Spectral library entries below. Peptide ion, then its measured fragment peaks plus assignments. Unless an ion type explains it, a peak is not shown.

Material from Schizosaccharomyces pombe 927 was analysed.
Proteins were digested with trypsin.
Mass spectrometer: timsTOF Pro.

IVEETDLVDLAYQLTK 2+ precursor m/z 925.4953
248.157 = 7 (y(2)+)
314.204 = 6 (a(3)+)
330.165 = 11 (internal TDL)
342.206 = 5 (b(3)+)
443.251 = 6 (a(4)+)
471.248 = 6 (b(4)+)
489.303 = 5 (y(4)+)
554.281 = 8 (b(5)-H2O+)
652.367 = 44 (y(5)+)
659.323 = 11 (a(6)+)
669.311 = 18 (b(6)-H2O+)
687.317 = 43 (b(6)+)
723.407 = 31 (y(6)+)
800.402 = 16 (b(7)+)
819.412 = 5 (y(14)++)
819.449 = 8 (y(7)-NH3+)
836.491 = 23 (y(7)+)
899.474 = 8 (b(8)+)
934.482 = 8 (y(8)-NH3+)
951.516 = 100 (y(8)+)
1014.502 = 5 (b(9)+)
1050.582 = 48 (y(9)+)
1379.735 = 12 (y(12)+)
1849.986 = 25 (parent+)
How sure: 99%

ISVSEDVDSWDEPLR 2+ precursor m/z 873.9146
282.185 = 21 (b(3)-H2O+)
369.210 = 27 (b(4)-H2O+)
385.256 = 84 (y(3)+)
431.175 = 29 (internal VSED)
498.254 = 17 (b(5)-H2O+)
514.297 = 76 (y(4)+)
613.276 = 27 (b(6)-H2O+)
629.325 = 100 (y(5)+)
680.811 = 27 (y(11)++)
730.360 = 16 (b(7)+)
815.402 = 40 (y(6)+)
902.442 = 40 (y(7)+)
1017.473 = 72 (y(8)+)
1116.539 = 31 (y(9)+)
1360.600 = 39 (y(11)+)
1447.626 = 29 (y(12)+)
How sure: 99%

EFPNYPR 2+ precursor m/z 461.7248
249.120 = 7 (a(2)+)
255.143 = 7 (y(2)-NH3+)
272.171 = 6 (y(2)+)
323.667 = 5 (y(5)++)
418.211 = 3 (y(3)-NH3+)
435.235 = 15 (y(3)+)
532.249 = 9 (y(4)-NH3+)
549.278 = 51 (y(4)+)
629.301 = 12 (y(5)-NH3+)
646.331 = 100 (y(5)+)
How sure: 99%